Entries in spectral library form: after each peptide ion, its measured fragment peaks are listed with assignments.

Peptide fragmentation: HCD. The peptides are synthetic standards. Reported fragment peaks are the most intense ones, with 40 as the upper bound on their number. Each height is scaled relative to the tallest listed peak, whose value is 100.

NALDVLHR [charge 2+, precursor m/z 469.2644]
120.081 5
136.076 17
141.066 14
157.134 7
158.093 62 a2
175.119 23 y1
186.088 46 b2
199.181 100
200.103 6
221.129 5
227.176 23
234.145 16
240.134 5
249.160 21
277.155 15
282.145 7 b3-NH3
299.172 18 b3
312.178 18 y2
320.182 5 y5++
344.193 7
345.180 8
348.192 6
362.204 10
376.725 12 y6++
412.244 7 y7++
414.199 6 b4
417.235 11
425.262 30 y3
433.241 39
452.240 5
524.331 45 y4
546.328 13
547.329 16
639.358 90 y5
689.436 6
709.389 24
710.392 71
752.442 57 y6
823.479 12 y7
833.464 13
Estimated confidence: 99%

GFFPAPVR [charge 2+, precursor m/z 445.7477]
120.081 63 imm(F)
129.103 3
141.102 5 internal-PA-CO
147.113 1
169.097 6 internal-PA
169.133 1 internal-PV-CO
175.119 7 y1
177.102 26 a2
186.124 2
197.129 2 internal-PV
205.097 12 b2
215.139 1
217.134 2 internal-FP-CO
245.128 2 internal-FP
270.169 27 y5++
279.149 2
307.144 2
311.208 1
343.703 2 y6++
354.214 9 y3-NH3
371.240 23 y3
372.155 1
425.252 1 y4-NH3
442.277 14 y4
522.305 4 y5-NH3
539.330 100 y5
686.399 12 y6
Estimated confidence: 99%